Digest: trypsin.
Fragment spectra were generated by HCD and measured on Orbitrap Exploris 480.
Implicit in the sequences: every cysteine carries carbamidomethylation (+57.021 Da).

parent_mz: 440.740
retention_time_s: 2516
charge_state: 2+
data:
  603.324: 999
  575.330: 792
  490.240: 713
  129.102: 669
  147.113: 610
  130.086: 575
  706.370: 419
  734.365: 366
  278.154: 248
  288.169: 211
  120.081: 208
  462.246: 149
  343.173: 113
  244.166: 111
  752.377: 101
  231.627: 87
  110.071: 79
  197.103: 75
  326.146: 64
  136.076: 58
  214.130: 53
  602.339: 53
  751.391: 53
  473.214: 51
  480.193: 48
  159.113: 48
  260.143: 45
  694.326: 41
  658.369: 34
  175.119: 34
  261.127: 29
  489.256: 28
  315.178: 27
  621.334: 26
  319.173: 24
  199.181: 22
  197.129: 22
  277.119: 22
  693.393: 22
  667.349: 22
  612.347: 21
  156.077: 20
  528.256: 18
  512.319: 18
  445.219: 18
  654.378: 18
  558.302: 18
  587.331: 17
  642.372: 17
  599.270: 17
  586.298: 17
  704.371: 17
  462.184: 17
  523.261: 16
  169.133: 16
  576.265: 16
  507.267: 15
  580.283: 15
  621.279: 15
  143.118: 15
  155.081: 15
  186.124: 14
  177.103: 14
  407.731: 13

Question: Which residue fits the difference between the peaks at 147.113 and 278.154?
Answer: Observed 131.041, residue mass 131.040, matched to methionine (M).

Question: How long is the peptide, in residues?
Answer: 7 residues in total.

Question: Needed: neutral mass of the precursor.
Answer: The value is 879.465 Da, the product of (m/z − 1.00728) and 2.

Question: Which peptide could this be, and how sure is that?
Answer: GREFIMK [high]

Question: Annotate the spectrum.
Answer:
120.08 → immonium F
129.10 → y(1)-H2O
130.09 → y(1)-NH3
147.11 → y(1)
197.10 → b(2)-NH3
214.13 → b(2)
260.14 → y(2)-H2O
261.13 → y(2)-NH3
277.12 → int. EF
278.15 → y(2)
315.18 → a(3)
326.15 → b(3)-NH3
343.17 → b(3)
462.25 → a(4)
473.21 → b(4)-NH3
490.24 → b(4)
575.33 → a(5)
586.30 → b(5)-NH3
603.32 → b(5)
667.35 → y(5)
706.37 → a(6)
734.37 → b(6)
Apparently also in the isolation window: HGGGGGGFGGGGFGSR/3 at m/z 440.87, with y(1) 175.12, y(3) 319.17, b(7) 480.19, y(5) 523.26, y(6) 580.28, y(8) 694.33